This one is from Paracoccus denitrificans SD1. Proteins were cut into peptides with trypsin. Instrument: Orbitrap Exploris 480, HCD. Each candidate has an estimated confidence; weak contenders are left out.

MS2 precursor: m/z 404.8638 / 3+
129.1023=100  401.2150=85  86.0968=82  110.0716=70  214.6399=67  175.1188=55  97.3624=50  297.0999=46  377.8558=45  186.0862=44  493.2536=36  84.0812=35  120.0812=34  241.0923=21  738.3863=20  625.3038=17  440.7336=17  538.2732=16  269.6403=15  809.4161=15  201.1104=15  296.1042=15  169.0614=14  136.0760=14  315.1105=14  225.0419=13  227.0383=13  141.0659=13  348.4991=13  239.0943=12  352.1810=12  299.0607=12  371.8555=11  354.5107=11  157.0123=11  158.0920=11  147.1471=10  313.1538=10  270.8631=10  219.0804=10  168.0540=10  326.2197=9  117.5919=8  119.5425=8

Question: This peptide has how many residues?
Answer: 11 residues long.

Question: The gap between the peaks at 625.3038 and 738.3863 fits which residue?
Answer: The step is 113.0825; leucine or isoleucine (L/I) has residue mass 113.0841 and matches it.

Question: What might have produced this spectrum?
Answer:
  ANM(ox)AALSHPER, 99%

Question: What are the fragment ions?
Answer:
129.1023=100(?)  401.2150=85(y3)  86.0968=82(L/I immonium)  110.0716=70(H immonium)  214.6399=67(?)  175.1188=55(y1)  97.3624=50(?)  297.0999=46(?)  377.8558=45(?)  186.0862=44(b2)  493.2536=36(?)  84.0812=35(?)  120.0812=34(?)  241.0923=21(?)  738.3863=20(y6)  625.3038=17(y5)  440.7336=17(y8^2)  538.2732=16(y4)  269.6403=15(y4^2)  809.4161=15(y7)  201.1104=15(y3^2)  296.1042=15(?)  169.0614=14(b2-NH3)  136.0760=14(?)  315.1105=14(b3-H2O)  225.0419=13(?)  227.0383=13(?)  141.0659=13(?)  348.4991=13(?)  239.0943=12(?)  352.1810=12(?)  299.0607=12(?)  371.8555=11(?)  354.5107=11(?)  157.0123=11(?)  158.0920=11(a2)  147.1471=10(?)  313.1538=10(y5^2)  270.8631=10(?)  219.0804=10(internal-M(ox)A)  168.0540=10(?)  326.2197=9(?)  117.5919=8(?)  119.5425=8(?)